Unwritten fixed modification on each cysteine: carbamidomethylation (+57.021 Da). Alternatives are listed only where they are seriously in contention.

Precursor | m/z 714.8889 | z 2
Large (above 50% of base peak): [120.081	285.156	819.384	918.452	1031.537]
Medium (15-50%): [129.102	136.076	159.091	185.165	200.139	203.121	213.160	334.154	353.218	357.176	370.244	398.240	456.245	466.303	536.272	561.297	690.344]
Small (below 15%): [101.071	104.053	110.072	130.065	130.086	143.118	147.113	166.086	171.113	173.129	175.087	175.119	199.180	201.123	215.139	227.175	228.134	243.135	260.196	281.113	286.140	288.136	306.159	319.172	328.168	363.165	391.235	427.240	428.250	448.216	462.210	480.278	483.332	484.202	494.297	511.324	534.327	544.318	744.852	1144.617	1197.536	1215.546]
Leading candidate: LGNILVEEIESGR
Confidence in the match: confident
Theoretical neutral mass: 1427.7620 Da | Precursor mass error: +0.9 ppm | Intensity explained: 57% | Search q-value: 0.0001 | Organism: Psylliodes chrysocephalus | Precursor neutral mass: 1427.763 Da
Peaks accounted for:
m/z 175.12: y1
m/z 319.17: y3
m/z 448.22: y4
m/z 561.30: y5
m/z 690.34: y6
m/z 819.38: y7
m/z 918.45: y8
m/z 1031.54: y9
m/z 1144.62: y10
m/z 171.11: b2
m/z 285.16: b3
m/z 398.24: b4
m/z 511.32: b5
m/z 494.30: b5-17
m/z 143.12: a2
m/z 370.24: a4
m/z 483.33: a5
m/z 185.17: internal LV-28
m/z 199.18: internal IL-28
m/z 200.14: internal NI-28
m/z 213.16: internal LV
m/z 215.14: internal EI-28
m/z 227.18: internal IL
m/z 228.13: internal NI
m/z 243.14: internal EI

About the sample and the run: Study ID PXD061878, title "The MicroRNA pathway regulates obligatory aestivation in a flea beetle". Sample from Psylliodes chrysocephalus. Sample details: material: whole body, adult females (pool of 4). The sample was digested using trypsin. Fragmentation: HCD; instrument: Q Exactive.